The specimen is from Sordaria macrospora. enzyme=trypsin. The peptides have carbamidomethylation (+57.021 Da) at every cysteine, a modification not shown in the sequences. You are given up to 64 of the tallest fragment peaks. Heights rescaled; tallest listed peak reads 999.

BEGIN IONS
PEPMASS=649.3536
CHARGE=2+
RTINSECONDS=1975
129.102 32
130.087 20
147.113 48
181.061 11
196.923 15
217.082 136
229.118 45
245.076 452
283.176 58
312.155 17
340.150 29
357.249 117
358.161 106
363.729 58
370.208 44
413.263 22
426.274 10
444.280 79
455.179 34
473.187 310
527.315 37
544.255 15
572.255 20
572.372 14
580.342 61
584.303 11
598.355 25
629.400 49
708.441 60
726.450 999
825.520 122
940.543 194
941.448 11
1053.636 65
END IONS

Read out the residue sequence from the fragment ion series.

The 2+ precursor ion, m/z 649.3536, has neutral mass 1296.693 Da.

y ions in order from the C-terminus, measured from water plus a proton (19.018):
y1 147.113: +128.095 = K
y3 357.249: +210.136 = possibly L/I + P
y4 444.280: +87.031 = S
y5 572.372: +128.092 = K
y6 629.400: +57.028 = G
y7 726.450: +97.050 = P
y8 825.520: +99.070 = V
y9 940.543: +115.023 = D
y10 1053.636: +113.093 = L/I
The gap from the last y ion to the whole peptide (MH+) is 244.06, which corresponds to possibly D + E

From a start of one proton (1.007), the b ions read from the N-terminal end:
b2 245.076: +244.069 = possibly D + E, or M(+15.99) + P
b3 358.161: +113.085 = L/I
b4 473.187: +115.026 = D
b5 572.255: +99.068 = V
b 941.448: +369.193 = an unresolved gap
MH+ less water exceeds the last b ion by 338.24, corresponding to an unresolved gap

The steps fix [244.069 Da]LDVPGKS[210.136 Da]K, where a mass stands for residues that they leave open. Leu and Ile weigh the same, so both are written L.

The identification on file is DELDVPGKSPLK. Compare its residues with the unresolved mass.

- DE: calculated 244.070, observed 244.069
- PL: calculated 210.137, observed 210.136
The peptide's calculated mass is 1296.693 Da.

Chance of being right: 0.99
Peak labels: 129.102 -> y1-H2O+, 130.087 -> y1-NH3+, 147.113 -> y1+, 217.082 -> a2+, 229.118 -> LD internal, 245.076 -> b2+, 283.176 -> PGK internal, 312.155 -> DVP internal, 340.150 -> b3-H2O+, 357.249 -> y3+, 358.161 -> b3+, 363.729 -> y7++, 370.208 -> PGKS internal, 413.263 -> y8++, 426.274 -> y4-H2O+, 444.280 -> y4+, 455.179 -> b4-H2O+, 473.187 -> b4+, 527.315 -> y10++, 572.255 -> b5+, 572.372 -> y5+, 580.342 -> PGKSPL internal, 629.400 -> y6+, 708.441 -> y7-H2O+, 726.450 -> y7+, 825.520 -> y8+, 940.543 -> y9+, 941.448 -> b9+, 1053.636 -> y10+